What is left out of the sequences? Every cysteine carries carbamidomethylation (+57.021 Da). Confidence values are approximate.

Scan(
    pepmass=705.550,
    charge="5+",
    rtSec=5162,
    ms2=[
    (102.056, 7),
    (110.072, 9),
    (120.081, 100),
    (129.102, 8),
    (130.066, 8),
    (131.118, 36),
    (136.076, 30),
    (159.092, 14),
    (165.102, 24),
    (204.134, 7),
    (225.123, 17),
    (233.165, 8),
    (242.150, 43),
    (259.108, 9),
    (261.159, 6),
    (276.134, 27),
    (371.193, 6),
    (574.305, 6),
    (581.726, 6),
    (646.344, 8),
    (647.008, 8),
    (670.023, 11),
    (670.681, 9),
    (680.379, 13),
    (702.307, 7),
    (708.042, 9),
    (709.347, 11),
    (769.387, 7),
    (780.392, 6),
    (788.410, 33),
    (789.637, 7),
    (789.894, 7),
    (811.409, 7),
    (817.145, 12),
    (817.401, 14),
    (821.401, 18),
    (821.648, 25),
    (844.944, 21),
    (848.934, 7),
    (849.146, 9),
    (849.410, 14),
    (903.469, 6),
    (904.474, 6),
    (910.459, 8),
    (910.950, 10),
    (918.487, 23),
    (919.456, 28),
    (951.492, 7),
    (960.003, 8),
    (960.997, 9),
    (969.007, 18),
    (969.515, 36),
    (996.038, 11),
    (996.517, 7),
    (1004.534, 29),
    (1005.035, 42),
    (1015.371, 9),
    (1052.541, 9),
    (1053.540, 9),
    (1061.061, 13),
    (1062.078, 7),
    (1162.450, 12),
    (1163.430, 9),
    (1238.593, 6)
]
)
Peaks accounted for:
680.379: y11(2+)
788.410: y13(2+) +TD
844.944: y14(2+) +I
918.487: y15(2+) +F
969.007: y16(2+) +T
646.344: y16(3+)
1004.534: y17(2+) +A
670.023: y17(3+)
1061.061: y18(2+) +I
242.150: b2 +LQ
371.193: b3 +E
702.307: b11(2+)
960.003: y16-18(2+)
1052.541: y18-17(2+)
225.123: b2-17
233.165: int FI-28
261.159: int FI
102.056: imm. E
110.072: imm. H
120.081: imm. F
136.076: imm. Y
969.515: y16(2+) 13C
1005.035: y17(2+) 13C
Top candidate: LQEGYDHSYYFIATFITDHIRHHAKYLNA 0.90
Formula: C164H231N43O45; Intensity explained: 52%; Stretches of unproven order: L1-Q2, G4-F11, T17-D18, H19-A29

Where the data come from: Source organism: Homo sapiens. These are HCD spectra.